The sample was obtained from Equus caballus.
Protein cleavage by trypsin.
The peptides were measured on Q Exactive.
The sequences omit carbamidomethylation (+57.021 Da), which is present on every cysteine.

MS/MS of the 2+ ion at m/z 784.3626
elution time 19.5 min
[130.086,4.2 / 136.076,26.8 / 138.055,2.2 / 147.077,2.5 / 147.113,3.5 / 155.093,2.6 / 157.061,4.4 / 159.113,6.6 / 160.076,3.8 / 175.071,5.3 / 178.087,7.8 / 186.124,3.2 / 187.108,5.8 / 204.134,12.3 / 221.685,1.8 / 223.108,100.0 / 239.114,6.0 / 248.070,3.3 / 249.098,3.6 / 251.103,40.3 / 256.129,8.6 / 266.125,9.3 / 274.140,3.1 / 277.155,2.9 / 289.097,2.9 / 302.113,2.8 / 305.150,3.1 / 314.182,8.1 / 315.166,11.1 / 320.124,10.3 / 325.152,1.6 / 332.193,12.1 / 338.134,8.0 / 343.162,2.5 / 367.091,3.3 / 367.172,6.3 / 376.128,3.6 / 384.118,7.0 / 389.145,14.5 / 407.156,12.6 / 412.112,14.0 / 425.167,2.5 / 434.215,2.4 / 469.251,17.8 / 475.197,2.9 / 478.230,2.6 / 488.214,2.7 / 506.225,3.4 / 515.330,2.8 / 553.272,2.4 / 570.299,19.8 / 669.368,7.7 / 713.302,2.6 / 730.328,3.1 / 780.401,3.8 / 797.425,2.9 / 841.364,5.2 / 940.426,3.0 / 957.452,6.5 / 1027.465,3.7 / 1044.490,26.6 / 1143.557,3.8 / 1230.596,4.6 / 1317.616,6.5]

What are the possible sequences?
1) SYSSVSCQVTHQGK (confident, 99%)

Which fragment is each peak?
| m/z | ion |
|---|---|
| 130.086 | y1-NH3 |
| 136.076 | imm(Y) |
| 147.077 | int. SS-CO |
| 147.113 | y1 |
| 157.061 | int. SS-H2O |
| 175.071 | int. SS |
| 186.124 | y2-H2O |
| 187.108 | y2-NH3 |
| 204.134 | y2 |
| 223.108 | a2 |
| 239.114 | int. TH |
| 248.070 | int. SC |
| 251.103 | b2 |
| 256.129 | int. SSV-H2O |
| 266.125 | int. HQ |
| 274.140 | int. SSV |
| 289.097 | int. CQ |
| 314.182 | y3-H2O |
| 315.166 | y3-NH3 |
| 320.124 | b3-H2O |
| 332.193 | y3 |
| 338.134 | b3 |
| 367.172 | int. THQ |
| 376.128 | int. SCQ |
| 407.156 | b4-H2O |
| 425.167 | b4 |
| 469.251 | y4 |
| 475.197 | int. VSCQ |
| 506.225 | b5-H2O |
| 553.272 | y5-NH3 |
| 570.299 | y5 |
| 669.368 | y6 |
| 780.401 | y7-NH3 |
| 797.425 | y7 |
| 940.426 | y8-NH3 |
| 957.452 | y8 |
| 1027.465 | y9-NH3 |
| 1044.490 | y9 |
| 1143.557 | y10 |
| 1230.596 | y11 |
| 1317.616 | y12 |

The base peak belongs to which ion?
The signal at m/z 223.108 corresponds to a2, namely the first 2 residues (SY), charge 1+, minus CO.

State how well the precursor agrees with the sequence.
Computed m/z 784.3621, giving +0.6 ppm error.

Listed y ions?
y1, y2, y3, y4, y5, y6, y7, y8, y9, y10, y11 and y12.